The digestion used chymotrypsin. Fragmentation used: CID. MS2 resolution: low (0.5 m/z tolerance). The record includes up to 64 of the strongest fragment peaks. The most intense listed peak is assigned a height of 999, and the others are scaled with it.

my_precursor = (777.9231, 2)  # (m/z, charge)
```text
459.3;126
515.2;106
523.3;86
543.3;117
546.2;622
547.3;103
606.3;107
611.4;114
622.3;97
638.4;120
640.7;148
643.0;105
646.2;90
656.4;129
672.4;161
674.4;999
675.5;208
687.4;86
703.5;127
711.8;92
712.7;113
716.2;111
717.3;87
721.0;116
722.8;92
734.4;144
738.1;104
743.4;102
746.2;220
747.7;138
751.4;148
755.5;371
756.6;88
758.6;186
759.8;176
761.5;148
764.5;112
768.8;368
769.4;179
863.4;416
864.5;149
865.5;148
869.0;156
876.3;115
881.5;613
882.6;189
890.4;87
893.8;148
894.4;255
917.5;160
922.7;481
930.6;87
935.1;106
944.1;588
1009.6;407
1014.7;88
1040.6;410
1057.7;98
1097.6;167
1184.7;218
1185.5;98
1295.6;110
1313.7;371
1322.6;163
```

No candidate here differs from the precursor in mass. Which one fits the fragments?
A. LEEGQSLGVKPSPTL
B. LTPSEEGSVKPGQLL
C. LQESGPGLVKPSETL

C = LQESGPGLVKPSETL.

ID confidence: 99%
Fragment assignments: {"546.2": "y(5)", "674.4": "y(6)", "1040.6": "y(10)", "1097.6": "y(11)", "1184.7": "y(12)", "1313.7": "y(13)", "515.2": "b(5)", "881.5": "b(9)", "1009.6": "b(10)", "768.8": "p-H2O^2", "547.3": "y(5)+i", "675.5": "y(6)+i", "882.6": "b(9)+i", "1185.5": "y(12)+i"}